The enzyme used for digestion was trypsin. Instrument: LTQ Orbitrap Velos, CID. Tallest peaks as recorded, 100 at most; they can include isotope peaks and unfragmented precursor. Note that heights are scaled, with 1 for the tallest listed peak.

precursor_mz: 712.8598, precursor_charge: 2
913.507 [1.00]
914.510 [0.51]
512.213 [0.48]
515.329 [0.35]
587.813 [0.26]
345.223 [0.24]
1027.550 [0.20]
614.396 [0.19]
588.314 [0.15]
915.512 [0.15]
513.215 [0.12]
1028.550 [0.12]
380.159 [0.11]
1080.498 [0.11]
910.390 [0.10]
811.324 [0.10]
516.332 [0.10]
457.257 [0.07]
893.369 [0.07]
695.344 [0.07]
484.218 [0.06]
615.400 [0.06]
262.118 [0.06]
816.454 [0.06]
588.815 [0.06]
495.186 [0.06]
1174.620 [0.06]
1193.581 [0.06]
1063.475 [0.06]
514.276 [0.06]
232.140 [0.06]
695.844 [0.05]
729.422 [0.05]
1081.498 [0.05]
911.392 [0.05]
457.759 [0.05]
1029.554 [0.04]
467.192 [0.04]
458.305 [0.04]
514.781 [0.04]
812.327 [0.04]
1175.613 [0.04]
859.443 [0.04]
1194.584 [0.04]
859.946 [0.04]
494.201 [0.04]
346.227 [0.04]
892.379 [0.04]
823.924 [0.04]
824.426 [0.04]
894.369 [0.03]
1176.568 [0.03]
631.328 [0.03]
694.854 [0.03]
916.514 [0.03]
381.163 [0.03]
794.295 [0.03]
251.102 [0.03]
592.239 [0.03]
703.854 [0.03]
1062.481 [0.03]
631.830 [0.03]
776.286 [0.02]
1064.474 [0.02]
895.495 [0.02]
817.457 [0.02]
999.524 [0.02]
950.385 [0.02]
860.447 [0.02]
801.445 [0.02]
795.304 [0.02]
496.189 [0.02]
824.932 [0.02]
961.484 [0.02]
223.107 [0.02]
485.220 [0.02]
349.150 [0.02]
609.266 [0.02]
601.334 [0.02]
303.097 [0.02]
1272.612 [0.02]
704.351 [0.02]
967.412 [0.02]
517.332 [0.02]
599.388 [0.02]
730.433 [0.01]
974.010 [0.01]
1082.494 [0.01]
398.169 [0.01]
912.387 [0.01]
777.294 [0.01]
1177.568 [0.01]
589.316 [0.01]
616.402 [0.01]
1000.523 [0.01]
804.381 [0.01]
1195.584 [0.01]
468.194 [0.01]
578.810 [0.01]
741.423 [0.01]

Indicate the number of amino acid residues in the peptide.
It contains 13 residues.

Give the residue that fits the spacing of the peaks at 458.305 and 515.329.
The gap is 57.024, which matches glycine (G), residue mass 57.021.

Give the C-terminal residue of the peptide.
Arginine, written R.

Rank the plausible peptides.
YSFNPSDVGILGR
ID confidence: 99%
Could also be: nothing close

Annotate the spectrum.
y2 = 232.14, y3 = 345.22, y4 = 458.31, y5 = 515.33, y6 = 614.40, y7 = 729.42, y8 = 816.45, y9 = 913.51, y9++ = 457.26, y10 = 1027.55, y10++ = 514.28, y11 = 1174.62, y11++ = 587.81, y12++ = 631.33, b2 = 251.10, b3 = 398.17, b4 = 512.21, b5 = 609.27, b7 = 811.32, b8 = 910.39, b9 = 967.41, b10 = 1080.50, b11 = 1193.58, y9-H2O = 895.50, y11-H2O++ = 578.81, b3-H2O = 380.16, b4-H2O = 494.20, b4-NH3 = 495.19, b5-NH3 = 592.24, b7-NH3 = 794.30, b8-H2O = 892.38, b8-NH3 = 893.37, b9-NH3 = 950.39, b10-H2O = 1062.48, b10-NH3 = 1063.48, a2 = 223.11, a4 = 484.22, prec-H2O++ = 703.85, internal FN = 262.12, internal SFN = 349.15, y3 13C = 346.23, b3-H2O 13C = 381.16, y9++ 13C = 457.76, a4 13C = 485.22, b4-NH3 13C = 496.19, b4 13C = 513.22, y10++ 13C = 514.78, y5 13C = 516.33, y5 13C2 = 517.33, y11++ 13C = 588.31, y11++ 13C2 = 588.82, y11++ 13C3 = 589.32, y6 13C = 615.40, y6 13C2 = 616.40, y12++ 13C = 631.83, prec-H2O++ 13C = 704.35, b7-NH3 13C = 795.30, b7 13C = 812.33, y8 13C = 817.46, b8-NH3 13C = 894.37, b8 13C = 911.39, y9 13C = 914.51, y9 13C2 = 915.51, y9 13C3 = 916.51, y10 13C = 1028.55, y10 13C2 = 1029.55, b10-NH3 13C = 1064.47, b10 13C = 1081.50, b10 13C2 = 1082.49, y11 13C = 1175.61, b11 13C = 1194.58, b11 13C2 = 1195.58

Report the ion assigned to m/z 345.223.
The peak at m/z 345.223 is assigned to y3, which represents the last 3 residues (LGR), charge 1+.

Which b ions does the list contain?
b2, b3, b4, b5, b7, b8, b9, b10 and b11.

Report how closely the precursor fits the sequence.
The calculated value is m/z 712.8621, and the resulting error is -3.2 ppm.